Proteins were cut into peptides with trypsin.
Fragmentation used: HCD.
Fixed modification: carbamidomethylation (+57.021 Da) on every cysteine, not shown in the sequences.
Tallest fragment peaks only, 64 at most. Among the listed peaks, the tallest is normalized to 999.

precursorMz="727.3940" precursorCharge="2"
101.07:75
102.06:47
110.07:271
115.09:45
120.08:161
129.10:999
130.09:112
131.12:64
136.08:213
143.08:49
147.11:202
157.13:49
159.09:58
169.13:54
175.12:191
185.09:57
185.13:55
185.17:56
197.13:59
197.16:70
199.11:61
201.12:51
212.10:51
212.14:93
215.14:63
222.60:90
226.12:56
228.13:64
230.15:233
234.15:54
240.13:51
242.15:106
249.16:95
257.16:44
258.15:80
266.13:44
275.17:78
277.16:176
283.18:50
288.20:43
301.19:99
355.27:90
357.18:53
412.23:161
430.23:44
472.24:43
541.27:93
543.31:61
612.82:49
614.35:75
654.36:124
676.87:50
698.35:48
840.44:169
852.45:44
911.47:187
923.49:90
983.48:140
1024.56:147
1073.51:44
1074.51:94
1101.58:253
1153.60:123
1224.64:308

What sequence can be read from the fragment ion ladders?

A neutral mass of 1452.773 Da follows from the precursor at m/z 727.3940 with charge 2+.

The y series goes from the C-terminus, and its starting value is water plus a proton (19.018):
y1 147.11: +128.09 = K
y2 275.17: +128.06 = Q
y3 412.23: +137.06 = H
y4 541.27: +129.04 = E
y5 654.36: +113.09 = L/I
y6 840.44: +186.08 = W
y7 911.47: +71.03 = A
y8 1024.56: +113.09 = L/I
y9 1153.60: +129.04 = E
y10 1224.64: +71.04 = A
Subtracting the last y ion from MH+: 229.14 = possibly K + T

The b ions, taken from the N-terminus, build up from a proton (1.007):
b2 230.15: +229.14 = possibly K + T
b3 301.19: +71.04 = A
b4 430.23: +129.04 = E
b5 543.31: +113.08 = L/I
b6 614.35: +71.04 = A

That gives [229.14 Da]AELAWLEHQK; these steps do not settle the rest. Each L may be isoleucine.

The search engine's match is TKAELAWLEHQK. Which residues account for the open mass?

229.14 = TK (calculated 229.143)
The whole peptide comes to 1452.773 Da, against 1452.773 measured.

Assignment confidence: confident
Annotated peaks: 129.10 y1-H2O, 1224.64 y10, 110.07 immonium H, 230.15 b2, 147.11 y1, 911.47 y7, 840.44 y6, 412.23 y3, 1024.56 y8, 654.36 y5, 1153.60 y9, 130.09 y1-NH3, 301.19 b3, 212.14 b2-H2O, 541.27 y4, 258.15 y2-NH3, 275.17 y2, 614.35 b6, 101.07 immonium Q, 543.31 b5, 159.09 immonium W, 185.13 int LA, 676.87 y11++, 283.18 b3-H2O, 612.82 y10++, 157.13 int LA-CO, 102.06 immonium E, 266.13 int HQ, 257.16 y2-H2O, 430.23 b4